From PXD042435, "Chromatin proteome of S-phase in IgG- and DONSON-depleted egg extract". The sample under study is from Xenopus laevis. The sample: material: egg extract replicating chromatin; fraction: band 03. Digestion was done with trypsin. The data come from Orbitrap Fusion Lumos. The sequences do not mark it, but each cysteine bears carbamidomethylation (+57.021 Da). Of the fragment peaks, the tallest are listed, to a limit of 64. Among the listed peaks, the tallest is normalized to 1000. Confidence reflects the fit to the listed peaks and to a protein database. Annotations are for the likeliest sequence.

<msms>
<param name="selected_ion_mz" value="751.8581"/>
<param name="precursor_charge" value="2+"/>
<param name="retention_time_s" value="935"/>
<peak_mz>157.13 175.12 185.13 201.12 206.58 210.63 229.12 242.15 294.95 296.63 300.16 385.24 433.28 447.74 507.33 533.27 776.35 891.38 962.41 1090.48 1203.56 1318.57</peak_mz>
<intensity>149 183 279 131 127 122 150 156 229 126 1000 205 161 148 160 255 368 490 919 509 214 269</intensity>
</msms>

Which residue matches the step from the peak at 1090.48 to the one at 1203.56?
A residue mass of 113.08, that of leucine or isoleucine (L/I), matches the observed gap of 113.08.

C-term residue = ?
Arginine [R].

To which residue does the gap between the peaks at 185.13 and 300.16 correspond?
The residue matching the gap of 115.03 is aspartate (D), residue mass 115.03.

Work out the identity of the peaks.
157.13	a2
175.12	y1
185.13	b2
201.12	internal-DL-CO
229.12	internal-DL
242.15	internal-LQ
300.16	b3
533.27	y4
776.35	y6
891.38	y7
962.41	y8
1090.48	y9
1203.56	y10

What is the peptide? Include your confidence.
LADLQADNEETQR
Est. probability: 99%

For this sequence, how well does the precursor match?
Against the calculated m/z of 751.8577, the error is +0.5 ppm.

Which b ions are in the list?
b2 and b3.